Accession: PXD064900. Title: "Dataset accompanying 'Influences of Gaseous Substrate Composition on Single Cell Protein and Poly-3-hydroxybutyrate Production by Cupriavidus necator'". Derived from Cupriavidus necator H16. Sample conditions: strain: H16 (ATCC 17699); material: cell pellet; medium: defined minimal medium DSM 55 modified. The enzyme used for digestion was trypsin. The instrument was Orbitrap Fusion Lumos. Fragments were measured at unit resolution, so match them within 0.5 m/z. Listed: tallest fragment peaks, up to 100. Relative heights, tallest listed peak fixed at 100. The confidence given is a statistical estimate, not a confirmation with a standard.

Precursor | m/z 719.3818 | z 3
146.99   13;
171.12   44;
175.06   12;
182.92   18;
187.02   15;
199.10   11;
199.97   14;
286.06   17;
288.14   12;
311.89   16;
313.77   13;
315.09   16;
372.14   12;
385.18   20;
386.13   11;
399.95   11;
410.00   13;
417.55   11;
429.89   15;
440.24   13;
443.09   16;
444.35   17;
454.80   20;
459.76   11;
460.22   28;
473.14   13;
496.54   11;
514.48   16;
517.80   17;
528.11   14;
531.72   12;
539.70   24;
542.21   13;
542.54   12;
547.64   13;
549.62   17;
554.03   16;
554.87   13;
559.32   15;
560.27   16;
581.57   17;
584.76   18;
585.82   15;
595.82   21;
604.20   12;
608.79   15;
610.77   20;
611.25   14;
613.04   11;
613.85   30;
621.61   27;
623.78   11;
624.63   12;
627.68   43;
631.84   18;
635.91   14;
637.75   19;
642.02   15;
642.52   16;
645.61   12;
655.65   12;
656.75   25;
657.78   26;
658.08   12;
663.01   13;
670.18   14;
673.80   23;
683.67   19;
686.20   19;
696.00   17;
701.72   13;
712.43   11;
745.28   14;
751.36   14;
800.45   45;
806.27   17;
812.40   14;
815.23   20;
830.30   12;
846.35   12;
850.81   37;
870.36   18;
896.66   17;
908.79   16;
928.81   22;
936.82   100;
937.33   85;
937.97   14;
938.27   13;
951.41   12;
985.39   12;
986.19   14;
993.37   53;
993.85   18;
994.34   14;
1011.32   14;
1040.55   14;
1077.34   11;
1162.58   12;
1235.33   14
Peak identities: 146.99 -> y1 +K | 460.22 -> y5 | 559.32 -> y6 +V | 830.30 -> y9 +SAL | 800.45 -> y16^2 | 850.81 -> y17^2 +T | 908.79 -> y18^2 +D | 936.82 -> y19^2 +G | 993.37 -> y20^2 +I | 171.12 -> b2 +GL | 1040.55 -> b10
Peptide: GLIGDTVERVDNGSALVGQAGK
Estimated confidence: 99%
Other contenders: none in contention
Molecular formula: C90H154N28O33
Monoisotopic mass: 2155.1233 Da
Precursor mass error: +0.1 ppm
Intensity explained: 20%
Cleavages seen: 10 of 21
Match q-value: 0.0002